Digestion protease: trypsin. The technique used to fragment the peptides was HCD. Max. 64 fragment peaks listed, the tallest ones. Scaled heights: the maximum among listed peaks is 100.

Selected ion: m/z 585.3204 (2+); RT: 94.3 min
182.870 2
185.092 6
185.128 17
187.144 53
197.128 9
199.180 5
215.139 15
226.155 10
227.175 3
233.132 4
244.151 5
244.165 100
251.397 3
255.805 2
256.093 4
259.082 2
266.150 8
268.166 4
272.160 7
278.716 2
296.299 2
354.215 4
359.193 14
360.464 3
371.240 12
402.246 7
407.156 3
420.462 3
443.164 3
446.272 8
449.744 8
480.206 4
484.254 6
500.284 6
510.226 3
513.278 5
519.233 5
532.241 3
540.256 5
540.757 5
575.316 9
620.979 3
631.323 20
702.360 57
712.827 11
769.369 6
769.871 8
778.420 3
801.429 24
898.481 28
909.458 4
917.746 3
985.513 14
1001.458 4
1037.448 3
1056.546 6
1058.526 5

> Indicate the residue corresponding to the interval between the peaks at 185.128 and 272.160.
Spacing 87.032 -> serine (S), residue mass 87.032.

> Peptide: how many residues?
It contains 11 residues.

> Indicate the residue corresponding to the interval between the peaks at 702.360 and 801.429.
The interval measures 99.069 and matches valine (V), residue mass 99.068.

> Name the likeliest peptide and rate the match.
LASPVAMEPVR (99%)

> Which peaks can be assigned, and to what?
  371.240 y3
  500.284 y4
  631.323 y5
  702.360 y6
  801.429 y7
  898.481 y8
  449.744 y8^2
  985.513 y9
  1056.546 y10
  185.128 b2
  272.160 b3
  354.215 y3-17
  484.254 y9-18^2
  244.165 a3
  185.092 int. SP
  197.128 int. PV
  268.166 int. PVA

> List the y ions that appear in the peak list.
y3, y4, y5, y6, y7, y8, y9 and y10.

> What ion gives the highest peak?
That's a3 at m/z 244.165, in other words the first 3 residues (LAS), charge 1+, minus CO.

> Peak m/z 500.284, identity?
The identity of the m/z 500.284 peak is y4: the last 4 residues (EPVR), charge 1+.

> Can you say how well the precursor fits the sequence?
The calculated m/z equals 585.3210; accordingly, the error equals -1.0 ppm.